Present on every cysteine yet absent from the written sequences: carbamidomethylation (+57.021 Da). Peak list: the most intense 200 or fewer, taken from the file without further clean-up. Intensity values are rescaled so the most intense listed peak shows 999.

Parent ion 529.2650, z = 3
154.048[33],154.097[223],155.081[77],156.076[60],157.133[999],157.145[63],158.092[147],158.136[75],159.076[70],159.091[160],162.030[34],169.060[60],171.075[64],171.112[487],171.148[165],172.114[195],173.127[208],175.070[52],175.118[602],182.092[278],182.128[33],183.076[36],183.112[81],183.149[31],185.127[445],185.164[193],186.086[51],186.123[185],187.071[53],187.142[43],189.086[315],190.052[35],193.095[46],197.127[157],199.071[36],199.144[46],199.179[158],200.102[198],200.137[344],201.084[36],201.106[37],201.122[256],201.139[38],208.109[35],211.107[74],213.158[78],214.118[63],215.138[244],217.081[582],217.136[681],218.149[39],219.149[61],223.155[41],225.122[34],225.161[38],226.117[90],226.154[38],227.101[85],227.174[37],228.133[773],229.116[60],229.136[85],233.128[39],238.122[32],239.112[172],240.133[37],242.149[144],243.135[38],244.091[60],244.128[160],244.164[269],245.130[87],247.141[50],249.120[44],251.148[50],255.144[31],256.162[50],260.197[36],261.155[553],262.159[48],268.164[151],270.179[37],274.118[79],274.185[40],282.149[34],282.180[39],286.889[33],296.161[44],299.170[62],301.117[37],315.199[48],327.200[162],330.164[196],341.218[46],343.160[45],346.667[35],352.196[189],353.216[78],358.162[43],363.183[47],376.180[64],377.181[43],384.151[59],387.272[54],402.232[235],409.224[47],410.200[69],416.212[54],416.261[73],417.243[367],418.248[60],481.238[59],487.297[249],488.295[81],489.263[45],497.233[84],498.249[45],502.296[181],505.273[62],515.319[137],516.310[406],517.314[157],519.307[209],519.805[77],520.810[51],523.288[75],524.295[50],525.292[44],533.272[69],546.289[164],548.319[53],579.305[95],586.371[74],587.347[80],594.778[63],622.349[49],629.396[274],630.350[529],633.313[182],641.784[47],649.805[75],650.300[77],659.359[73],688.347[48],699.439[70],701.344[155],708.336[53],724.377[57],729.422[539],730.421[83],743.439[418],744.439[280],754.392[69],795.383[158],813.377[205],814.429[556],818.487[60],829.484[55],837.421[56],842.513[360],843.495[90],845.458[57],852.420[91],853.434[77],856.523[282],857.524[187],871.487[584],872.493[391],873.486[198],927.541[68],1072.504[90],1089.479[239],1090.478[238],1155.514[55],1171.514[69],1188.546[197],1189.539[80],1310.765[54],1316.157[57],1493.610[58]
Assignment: AVVQVFEGTSGIDNK with a sodium ion in place of a proton (+21.982 Da) (unlocalised)
Estimated confidence: 0.40
Measured neutral mass: 1584.773 Da
Peak annotations:
- y2, 261.16
- b2, 171.11
- y10, 1089.48
- y10+i, 1090.48
- y11, 1188.55
- y6, 633.31
- y5, 546.29
- y2-NH3, 244.13
- b8, 852.42
- y11+i, 1189.54
- y12-H2O(2+), 649.81
- y11-NH3, 1171.51
- y3, 376.18
- y11(2+), 594.78
- y13(2+), 708.34
- y2+i, 262.16
- y4, 489.26
- b3, 270.18

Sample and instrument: For digestion, trypsin was used. Instrument and fragmentation method: Q Exactive, HCD.